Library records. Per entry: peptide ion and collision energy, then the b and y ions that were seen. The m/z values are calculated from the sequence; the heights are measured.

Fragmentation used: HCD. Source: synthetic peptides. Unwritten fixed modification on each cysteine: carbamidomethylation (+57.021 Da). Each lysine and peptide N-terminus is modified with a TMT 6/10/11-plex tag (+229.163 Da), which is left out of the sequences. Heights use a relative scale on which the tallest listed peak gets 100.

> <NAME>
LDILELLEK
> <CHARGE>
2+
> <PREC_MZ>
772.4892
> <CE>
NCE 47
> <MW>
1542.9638
#Product m/z|Intensity|ion
343.254|24|b1
376.276|23|y1
458.281|100|b2
487.310|1|y6 2+
505.318|11|y2
571.365|28|b3
618.402|8|y3
684.449|20|b4
731.486|4|y4
813.492|30|b5
860.529|3|y5
926.576|6|b6
973.613|2|y6
1039.660|1|b7
//

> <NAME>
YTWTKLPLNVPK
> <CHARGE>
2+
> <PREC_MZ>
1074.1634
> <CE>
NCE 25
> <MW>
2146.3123
#Product m/z|Intensity|ion
376.276|6|y1
393.234|8|b1
473.328|100|y2
494.281|7|b2
572.397|7|y3
680.361|9|b3
686.440|7|y4
781.408|5|b4
788.469|6|b9 2+
827.526|9|y10 2+
838.003|29|b10 2+
878.050|10|y11 2+
886.529|4|b11 2+
896.577|48|y6
1009.661|14|y7
1138.666|19|b5
1251.750|44|b6
1461.887|5|b8
1575.930|11|b9
1674.998|33|b10
//

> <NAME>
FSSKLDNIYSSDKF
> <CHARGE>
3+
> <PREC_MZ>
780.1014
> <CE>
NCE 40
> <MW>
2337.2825
#Product m/z|Intensity|ion
166.086|1|y1
377.239|20|b1
454.784|11|b4 2+
464.271|10|b2
511.326|8|b5 2+
523.344|65|y2
551.303|6|b3
568.839|100|b6 2+
625.861|62|b7 2+
638.371|7|y3
682.403|18|b8 2+
725.403|17|y4
763.935|7|b9 2+
807.451|2|b10 2+
812.435|24|y5
894.501|1|y11 2+
908.480|7|b12 2+
938.017|1|y12 2+
975.498|22|y6
981.533|10|y13 2+
1021.645|2|b5
1088.583|4|y7
1136.672|6|b6
1202.625|10|y8
1250.714|6|b7
1317.652|3|y9
1430.736|2|y10
//

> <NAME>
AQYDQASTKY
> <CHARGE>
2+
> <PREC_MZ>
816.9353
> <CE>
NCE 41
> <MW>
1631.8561
#Product m/z|Intensity|ion
301.207|59|b1
429.266|62|b2
539.339|25|y2
592.329|17|b3
640.387|19|y3
707.356|100|b4
726.398|3|b9 2+
727.419|28|y4
798.456|17|y5
835.415|38|b5
906.452|19|b6
926.514|15|y6
993.484|12|b7
1041.541|10|y7
1094.532|4|b8
1204.605|6|y8
1332.663|3|y9
//

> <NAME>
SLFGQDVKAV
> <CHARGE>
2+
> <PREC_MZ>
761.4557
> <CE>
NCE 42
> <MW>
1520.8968
#Product m/z|Intensity|ion
317.202|100|b1
430.286|64|b2
546.381|48|y3
577.355|31|b3
634.376|19|b4
645.450|47|y4
667.398|17|b8 2+
702.916|3|b9 2+
760.477|15|y5
762.435|17|b5
877.462|90|b6
888.535|4|y6
945.557|14|y7
976.530|17|b7
1092.625|12|y8
1205.709|5|y9
//

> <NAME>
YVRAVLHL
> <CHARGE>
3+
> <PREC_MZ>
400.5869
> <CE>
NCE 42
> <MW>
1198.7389
#Product m/z|Intensity|ion
132.102|11|y1
269.161|14|y2
324.705|100|b3 2+
360.224|40|b4 2+
382.245|1|y3
393.234|31|b1
409.758|37|b5 2+
466.300|7|b6 2+
492.302|17|b2
648.403|4|b3
719.440|6|b4
818.509|8|b5
931.593|1|b6
//

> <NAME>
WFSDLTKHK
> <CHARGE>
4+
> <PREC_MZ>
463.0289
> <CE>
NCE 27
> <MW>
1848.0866
#Product m/z|Intensity|ion
257.171|30|y2 2+
290.869|10|y3 3+
324.552|20|y4 3+
362.246|100|y5 3+
376.276|27|y1
400.589|5|y6 3+
416.250|5|b1
429.599|2|y7 3+
435.800|42|y3 2+
478.622|3|y8 3+
486.324|59|y4 2+
491.947|7|b8 3+
513.335|29|y2
542.866|15|y5 2+
563.318|10|b2
600.379|15|y6 2+
643.895|7|y7 2+
650.350|5|b3
668.887|26|b7 2+
717.429|3|y8 2+
765.377|73|b4
878.461|8|b5
//

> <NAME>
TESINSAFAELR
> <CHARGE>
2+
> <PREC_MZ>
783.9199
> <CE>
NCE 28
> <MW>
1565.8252
#Product m/z|Intensity|ion
175.119|32|y1
288.203|100|y2
331.218|17|b1
417.246|4|y3
460.260|31|b2
488.283|3|y4
547.292|13|b3
635.351|4|y5
660.377|17|b4
706.388|8|y6
774.419|16|b5
793.420|7|y7
861.452|10|b6
907.463|16|y8
932.489|20|b7
1020.547|7|y9
1079.557|11|b8
1107.579|22|y10
1150.594|10|b9
1236.622|12|y11
1279.637|46|b10
1392.721|12|b11
//